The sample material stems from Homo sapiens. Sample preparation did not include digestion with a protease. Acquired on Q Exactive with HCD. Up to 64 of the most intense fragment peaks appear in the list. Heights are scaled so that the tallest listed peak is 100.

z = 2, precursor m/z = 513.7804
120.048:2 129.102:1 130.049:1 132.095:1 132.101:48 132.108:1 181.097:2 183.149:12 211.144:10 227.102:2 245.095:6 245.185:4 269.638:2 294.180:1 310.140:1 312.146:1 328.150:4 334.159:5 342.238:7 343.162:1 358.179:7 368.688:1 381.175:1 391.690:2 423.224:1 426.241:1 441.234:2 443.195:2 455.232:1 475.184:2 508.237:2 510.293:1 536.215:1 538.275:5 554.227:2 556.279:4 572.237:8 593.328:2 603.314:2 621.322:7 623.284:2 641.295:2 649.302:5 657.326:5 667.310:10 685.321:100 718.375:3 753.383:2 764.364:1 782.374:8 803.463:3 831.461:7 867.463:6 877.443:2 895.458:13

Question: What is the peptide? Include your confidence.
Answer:
* LPM[+15.9949]PTEPLL (0.95)

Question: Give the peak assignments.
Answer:
| m/z | ion |
|---|---|
| 132.101 | y1 |
| 183.149 | a2 |
| 211.144 | b2 |
| 227.102 | int EP |
| 245.095 | int PM[+15.9949] |
| 245.185 | y2 |
| 294.180 | b3-CH4SO |
| 310.140 | int PTE-H2O |
| 328.150 | int PTE |
| 342.238 | y3 |
| 358.179 | b3 |
| 441.234 | int TEPL |
| 443.195 | int PM[+15.9949]PT |
| 455.232 | b4 |
| 475.184 | int M[+15.9949]PTE |
| 556.279 | b5 |
| 572.237 | int PM[+15.9949]PTE |
| 621.322 | b6-CH4SO |
| 657.326 | a6 |
| 667.310 | b6-H2O |
| 685.321 | b6 |
| 718.375 | b7-CH4SO |
| 764.364 | b7-H2O |
| 782.374 | b7 |
| 831.461 | b8-CH4SO |
| 867.463 | a8 |
| 877.443 | b8-H2O |
| 895.458 | b8 |

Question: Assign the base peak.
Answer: The peak at m/z 685.321 is assigned to b6, which represents the first 6 residues (LPMPTE), charge 1+.